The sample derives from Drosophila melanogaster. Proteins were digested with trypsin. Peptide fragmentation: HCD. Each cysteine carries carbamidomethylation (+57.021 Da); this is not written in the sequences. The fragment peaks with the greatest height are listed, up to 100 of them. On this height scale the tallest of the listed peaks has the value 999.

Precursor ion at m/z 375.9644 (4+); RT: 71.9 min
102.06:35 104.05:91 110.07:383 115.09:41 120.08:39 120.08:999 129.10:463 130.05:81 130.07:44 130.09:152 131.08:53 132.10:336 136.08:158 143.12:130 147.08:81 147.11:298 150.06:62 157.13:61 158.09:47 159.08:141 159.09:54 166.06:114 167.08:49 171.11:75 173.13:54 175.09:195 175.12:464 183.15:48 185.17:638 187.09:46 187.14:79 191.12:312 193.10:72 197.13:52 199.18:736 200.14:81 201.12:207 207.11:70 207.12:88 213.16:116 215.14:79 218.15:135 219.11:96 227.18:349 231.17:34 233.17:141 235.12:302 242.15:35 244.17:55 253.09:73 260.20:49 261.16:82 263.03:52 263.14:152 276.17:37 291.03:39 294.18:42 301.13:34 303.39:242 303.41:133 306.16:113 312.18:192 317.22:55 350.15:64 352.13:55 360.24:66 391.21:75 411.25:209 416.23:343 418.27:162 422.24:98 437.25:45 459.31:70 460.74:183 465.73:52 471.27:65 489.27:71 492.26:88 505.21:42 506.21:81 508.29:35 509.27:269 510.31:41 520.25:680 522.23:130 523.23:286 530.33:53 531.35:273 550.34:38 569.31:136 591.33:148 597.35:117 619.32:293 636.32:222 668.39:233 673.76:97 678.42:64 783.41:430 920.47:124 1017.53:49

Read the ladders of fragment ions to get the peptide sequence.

The neutral mass calculated from the precursor m/z 375.9644 and charge 4+ is 1499.828 Da.

y-ion ladder, read starting at the C-terminus, from H2O plus a proton (19.018):
y1 175.12: +156.10 = R
y2 312.18: +137.06 = H
y3 411.25: +99.07 = V
y4 510.31: +99.06 = V
y5 597.35: +87.04 = S
y6 668.39: +71.04 = A
y7 783.41: +115.02 = D
y8 920.47: +137.06 = H
y9 1017.53: +97.06 = P
Beyond the last y ion, up to the whole peptide (MH+): 483.31 = an unresolved gap

Putting the steps together: {483.31}PHDASVVHR. This is not a full sequence.

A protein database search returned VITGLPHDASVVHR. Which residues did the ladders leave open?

VITGL accounts for the 483.31 gap (calc. 483.306).
Whole peptide: calculated 1499.821 Da, measured 1499.828.

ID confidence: near certain
What each peak is: y1 at 175.12, y2 at 312.18, y3 at 411.25, y4 at 510.31, y5 at 597.35, y6 at 668.39, y7 at 783.41, y8 at 920.47, y8²⁺ at 460.74, y9 at 1017.53, y9²⁺ at 509.27, b2 at 213.16, y1-NH3 at 158.09, a2 at 185.17, int PHD at 350.15, imm H at 110.07